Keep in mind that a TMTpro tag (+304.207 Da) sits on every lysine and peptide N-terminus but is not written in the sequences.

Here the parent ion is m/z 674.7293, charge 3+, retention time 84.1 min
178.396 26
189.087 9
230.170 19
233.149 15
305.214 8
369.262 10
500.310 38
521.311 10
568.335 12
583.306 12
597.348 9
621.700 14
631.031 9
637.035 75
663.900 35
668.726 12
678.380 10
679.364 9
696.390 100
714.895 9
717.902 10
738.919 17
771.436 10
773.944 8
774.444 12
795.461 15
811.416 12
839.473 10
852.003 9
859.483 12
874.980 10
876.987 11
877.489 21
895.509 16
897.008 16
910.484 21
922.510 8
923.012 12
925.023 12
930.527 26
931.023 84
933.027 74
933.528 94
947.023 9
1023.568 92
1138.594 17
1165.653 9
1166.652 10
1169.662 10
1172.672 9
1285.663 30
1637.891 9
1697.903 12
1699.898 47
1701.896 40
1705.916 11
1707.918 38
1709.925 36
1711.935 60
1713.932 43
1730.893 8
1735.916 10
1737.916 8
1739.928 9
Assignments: no assignments
Peptide call: unassigned

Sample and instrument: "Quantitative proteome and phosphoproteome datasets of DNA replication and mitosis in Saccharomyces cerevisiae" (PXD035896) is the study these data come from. The sample material stems from Saccharomyces cerevisiae. Sample conditions: strain: W303; material: cells; genotype: wild type; medium: YEPD (yeast extract, peptone, glucose); method: TMT isobaric labelling. Digestion: trypsin. Ions fragmented via HCD.